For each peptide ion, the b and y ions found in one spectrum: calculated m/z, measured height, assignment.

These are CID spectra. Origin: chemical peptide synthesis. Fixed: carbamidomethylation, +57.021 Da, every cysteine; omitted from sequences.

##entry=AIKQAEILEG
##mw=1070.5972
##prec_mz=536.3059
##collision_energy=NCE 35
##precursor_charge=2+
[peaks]
185.128 0.03 "b2+"
205.082 0.11 "y2+"
313.223 0.01 "b3+"
318.166 0.21 "y3+"
377.727 0.02 "b7++"
431.250 0.15 "y4+"
434.269 0.14 "b8++"
441.282 0.03 "b4+"
444.245 0.02 "y8++"
498.790 1.00 "b9++"
500.787 0.01 "y9++"
512.319 0.13 "b5+"
560.293 0.09 "y5+"
631.330 0.02 "y6+"
641.362 0.24 "b6+"
754.446 0.43 "b7+"
759.388 0.05 "y7+"
867.530 0.48 "b8+"
887.483 0.12 "y8+"

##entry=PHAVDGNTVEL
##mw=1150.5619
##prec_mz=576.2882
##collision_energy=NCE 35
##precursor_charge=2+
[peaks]
235.119 0.02 "b2+"
260.629 0.01 "b5++"
261.145 0.13 "y2+"
360.213 0.02 "y3+"
396.685 0.06 "b8++"
405.224 0.06 "b4+"
446.220 0.11 "b9++"
461.261 0.07 "y4+"
510.741 1.00 "b10++"
520.251 0.15 "b5+"
527.762 0.01 "y10++"
632.325 0.04 "y6+"
691.316 0.06 "b7+"
747.352 0.04 "y7+"
792.363 0.15 "b8+"
846.420 0.01 "y8+"
891.432 0.83 "b9+"
1020.474 0.10 "b10+"

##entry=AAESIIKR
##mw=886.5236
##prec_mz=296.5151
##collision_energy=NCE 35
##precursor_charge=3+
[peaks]
143.081 0.12 "b2+"
175.119 0.01 "y1+"
265.195 0.07 "y4++"
308.711 0.05 "y5++"
373.232 1.00 "y6++"
408.751 0.63 "y7++"

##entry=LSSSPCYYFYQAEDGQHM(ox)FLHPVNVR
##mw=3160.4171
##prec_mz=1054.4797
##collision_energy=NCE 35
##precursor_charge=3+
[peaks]
564.803 0.03 "y9++"
584.352 0.18 "y5+"
633.332 0.04 "y10++"
697.362 0.01 "y11++"
721.410 0.09 "y6+"
725.872 0.16 "y12++"
783.386 0.06 "y13++"
795.334 0.04 "b7+"
834.494 0.04 "y7+"
847.907 0.04 "y14++"
883.426 0.13 "y15++"
947.455 0.11 "y16++"
981.563 0.13 "y8+"
1017.420 0.08 "b17++"
1028.987 0.25 "y17++"
1102.521 0.35 "y18++"
1128.598 0.03 "y9+"
1184.052 0.41 "y19++"
1221.014 0.03 "b20++"
1265.657 0.24 "y10+"
1268.529 0.01 "b10+"
1289.544 0.09 "b21++"
1338.070 0.03 "b22++"
1345.599 0.13 "y21++"
1387.604 0.03 "b23++"
1394.126 1.00 "y22++"
1396.588 0.05 "b11+"
1437.642 0.08 "y23++"
1450.737 0.05 "y12+"
1481.158 0.13 "y24++"
1494.160 0.03 "b25++"
1524.674 0.03 "y25++"
1711.694 0.03 "b14+"